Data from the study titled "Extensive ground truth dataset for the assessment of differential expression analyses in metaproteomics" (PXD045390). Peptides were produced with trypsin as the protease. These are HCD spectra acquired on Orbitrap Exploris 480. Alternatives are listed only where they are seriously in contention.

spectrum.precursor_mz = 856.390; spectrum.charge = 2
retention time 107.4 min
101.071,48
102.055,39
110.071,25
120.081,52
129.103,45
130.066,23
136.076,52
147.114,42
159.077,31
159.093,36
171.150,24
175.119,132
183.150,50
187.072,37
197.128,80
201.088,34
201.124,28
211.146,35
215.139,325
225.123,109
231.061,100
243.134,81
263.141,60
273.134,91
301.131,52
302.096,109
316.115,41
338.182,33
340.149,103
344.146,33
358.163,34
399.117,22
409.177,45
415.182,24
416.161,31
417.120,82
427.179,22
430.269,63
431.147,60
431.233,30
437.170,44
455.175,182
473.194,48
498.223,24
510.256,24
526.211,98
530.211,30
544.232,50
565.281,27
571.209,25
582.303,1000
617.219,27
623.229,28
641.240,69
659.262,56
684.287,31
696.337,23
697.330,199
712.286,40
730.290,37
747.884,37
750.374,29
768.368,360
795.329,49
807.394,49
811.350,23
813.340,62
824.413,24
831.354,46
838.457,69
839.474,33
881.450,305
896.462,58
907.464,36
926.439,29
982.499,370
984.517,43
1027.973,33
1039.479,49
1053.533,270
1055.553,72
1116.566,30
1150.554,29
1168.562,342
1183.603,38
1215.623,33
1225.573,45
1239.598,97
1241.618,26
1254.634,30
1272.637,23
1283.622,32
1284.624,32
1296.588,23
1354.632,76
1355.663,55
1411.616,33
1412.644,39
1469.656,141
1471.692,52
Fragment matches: a1 (102.06), immonium F (120.08), immonium Y (136.08), internal DA-CO (159.08), y1 (175.12), internal DA (187.07), a2 (215.14), b2-H2O (225.12), internal DD (231.06), b2 (243.13), internal DDA (302.10), y2 (338.18), b3-H2O (340.15), internal LDD (344.15), b3 (358.16), internal LDDA (415.18), b4-H2O (455.18), b5-H2O (526.21), y4-NH3 (565.28), y4 (582.30), b6-H2O (641.24), y5 (697.33), b7 (730.29), y6 (768.37), y7 (881.45), y8 (982.50), y9 (1053.53), y10-H2O (1150.55), y10 (1168.56), y11 (1239.60), y12 (1354.63), y13 (1469.66)
Potential peptides: {"ELDDADATLADPFYR": "very strong"}
Monoisotopic mass: 1710.7737 Da
Share of listed intensity explained: 64%
Residues the ladder does not order: E1-L2, P12-F13